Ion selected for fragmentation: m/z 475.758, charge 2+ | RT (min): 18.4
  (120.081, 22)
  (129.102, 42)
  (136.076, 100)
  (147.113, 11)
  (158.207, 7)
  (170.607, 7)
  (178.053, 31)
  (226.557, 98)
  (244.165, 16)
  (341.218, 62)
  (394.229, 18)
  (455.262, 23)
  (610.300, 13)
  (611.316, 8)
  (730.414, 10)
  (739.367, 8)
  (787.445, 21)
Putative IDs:
  YGFKNPPK (99%)
Molecular formula: C46H67N11O11
Calculated mass: 949.5022 Da
Matched intensity: 68%
Order taken from the database: F3-K4
Fragment matches:
| m/z | ion |
|---|---|
| 120.081 | imm. F |
| 129.102 | y1-H2O |
| 136.076 | imm. Y |
| 147.113 | y1 |
| 244.165 | y2 |
| 341.218 | y3 |
| 394.229 | y7++ |
| 455.262 | y4 |
| 610.300 | b5 |
| 730.414 | y6 |
| 787.445 | y7 |

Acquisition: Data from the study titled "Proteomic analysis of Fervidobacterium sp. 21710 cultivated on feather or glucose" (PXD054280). Digestion enzyme: trypsin. Note that the instrument was Orbitrap Exploris 480.